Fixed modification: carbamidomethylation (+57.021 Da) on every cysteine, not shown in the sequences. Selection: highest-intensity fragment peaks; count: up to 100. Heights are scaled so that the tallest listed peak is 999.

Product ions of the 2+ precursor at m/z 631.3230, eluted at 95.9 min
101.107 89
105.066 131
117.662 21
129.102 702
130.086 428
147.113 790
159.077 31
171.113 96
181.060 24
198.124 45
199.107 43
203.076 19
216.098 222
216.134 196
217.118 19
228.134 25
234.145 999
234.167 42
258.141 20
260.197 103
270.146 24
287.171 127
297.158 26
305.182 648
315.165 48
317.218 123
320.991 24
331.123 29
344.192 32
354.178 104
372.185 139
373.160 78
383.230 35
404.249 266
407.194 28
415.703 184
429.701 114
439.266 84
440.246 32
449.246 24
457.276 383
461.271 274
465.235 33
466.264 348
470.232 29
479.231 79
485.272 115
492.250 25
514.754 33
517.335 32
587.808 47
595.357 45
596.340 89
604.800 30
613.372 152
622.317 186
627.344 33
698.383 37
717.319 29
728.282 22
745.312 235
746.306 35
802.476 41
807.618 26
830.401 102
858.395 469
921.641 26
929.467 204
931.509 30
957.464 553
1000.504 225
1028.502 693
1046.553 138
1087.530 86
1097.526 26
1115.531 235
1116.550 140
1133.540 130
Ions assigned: 147.113 y1+, 234.145 y2+, 305.182 y3+, 404.249 y4+, 517.335 y5+, 802.476 y7+, 466.264 y8++, 1046.553 y9+, 587.808 y10++, 216.098 b2+, 331.123 b3+, 745.312 b6+, 373.160 b6++, 858.395 b7+, 429.701 b7++, 957.464 b8+, 479.231 b8++, 1028.502 b9+, 514.754 b9++, 1115.531 b10+, 129.102 y1-H2O+, 130.086 y1-NH3+, 216.134 y2-H2O+, 217.118 y2-NH3+, 287.171 y3-H2O+, 728.282 b6-NH3+, 470.232 b8-H2O++, 1097.526 b10-H2O+, 717.319 a6+, 830.401 a7+, 929.467 a8+, 1000.504 a9+, 1087.530 a10+, 622.317 precursor-H2O++, 159.077 internal AS, 171.113 internal VA, 101.107 immonium K
Matches: {"SQDEREIVASK": "99%"}
Elemental formula: C51H88N16O21
Calculated mass: 1260.6310 Da
Matched intensity: 74%
Bond coverage: 9 of 10
Protein match: Bifunctional DNA-directed RNA polymerase subunit beta-beta' (rpoBC, O25806)
Location: 2309-2319
Protein's organism: Helicobacter pylori
Precursor neutral mass: 1260.631 Da

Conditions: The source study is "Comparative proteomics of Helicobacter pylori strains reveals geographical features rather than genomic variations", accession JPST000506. The sample was digested using trypsin.